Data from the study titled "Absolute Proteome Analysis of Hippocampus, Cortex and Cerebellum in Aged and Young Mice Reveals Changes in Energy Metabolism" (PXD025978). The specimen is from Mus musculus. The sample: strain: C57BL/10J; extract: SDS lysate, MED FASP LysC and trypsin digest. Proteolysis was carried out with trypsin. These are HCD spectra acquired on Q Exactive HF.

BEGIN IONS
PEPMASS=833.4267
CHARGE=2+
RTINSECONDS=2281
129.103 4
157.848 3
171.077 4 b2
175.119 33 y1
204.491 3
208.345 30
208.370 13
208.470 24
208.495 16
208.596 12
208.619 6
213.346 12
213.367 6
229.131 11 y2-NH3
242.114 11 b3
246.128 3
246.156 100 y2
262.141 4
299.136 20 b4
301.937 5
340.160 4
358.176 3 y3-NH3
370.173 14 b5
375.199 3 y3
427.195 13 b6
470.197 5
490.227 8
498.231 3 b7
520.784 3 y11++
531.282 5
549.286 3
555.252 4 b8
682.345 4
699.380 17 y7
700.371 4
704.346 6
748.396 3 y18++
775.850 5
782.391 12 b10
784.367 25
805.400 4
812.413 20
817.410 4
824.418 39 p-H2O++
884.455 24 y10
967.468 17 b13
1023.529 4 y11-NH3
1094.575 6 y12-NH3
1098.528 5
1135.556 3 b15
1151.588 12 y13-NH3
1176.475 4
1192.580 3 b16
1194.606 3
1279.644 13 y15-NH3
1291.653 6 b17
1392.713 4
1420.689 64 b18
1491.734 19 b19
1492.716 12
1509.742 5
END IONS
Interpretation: (ac)-AGAGAGAGARGGAPAGVEAR (prob. 99%)
Modified residues: acetylation on the N-terminus | Chemical formula: C67H112N26O24 | From protein: Mitochondrial carrier homolog 1 (Mtch1, Q791T5) | Position in protein: 20-39 | Protein's organism: Mus musculus | Order not shown by the fragments: A1-G2, G11-A13, P14-A15